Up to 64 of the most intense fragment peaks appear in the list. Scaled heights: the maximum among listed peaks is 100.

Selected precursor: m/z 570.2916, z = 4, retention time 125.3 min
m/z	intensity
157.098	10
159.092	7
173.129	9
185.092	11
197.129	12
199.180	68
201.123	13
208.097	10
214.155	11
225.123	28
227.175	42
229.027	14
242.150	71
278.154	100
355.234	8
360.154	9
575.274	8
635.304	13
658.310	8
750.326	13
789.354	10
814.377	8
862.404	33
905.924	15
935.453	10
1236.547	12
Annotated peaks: y2 = 278.154; y5 = 635.304; y6 = 750.326; y8 = 935.453; y10 = 1236.547; y14++ = 862.404; y14+++ = 575.274; y15++ = 905.924; b2 = 242.150; b3 = 355.234; b2-NH3 = 225.123; a2 = 214.155; int. SP-CO = 157.098; int. LS-CO = 173.129; int. SP = 185.092; int. LL-CO = 199.180; int. LS = 201.123; int. LL = 227.175; int. PFD = 360.154; int. PFDKWD = 789.354; immonium W = 159.092
Best match: LQLLSPFDKWDGKDLEDMK (high, 99%)
PTMs: none
Monoisotopic mass: 2277.1351 Da
Mass error: +1.0 ppm
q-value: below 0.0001
From protein: Probable aconitate hydratase, mitochondrial (aco-2, P34455)
Protein positions: 559-577
Precursor neutral mass: 2277.137 Da

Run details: The origin of the sample is Caenorhabditis elegans. Sample conditions: material: whole animals, neuronal proteins labelled by TurboID; genotype: pan-neuronal pkc-1(A160E) gain of function; pan-neuronal TurboID; time: young adult; extract: streptavidin-enriched proteins, total peptides. The protease here was trypsin. Note that the data were acquired on Q Exactive HF with HCD fragmentation.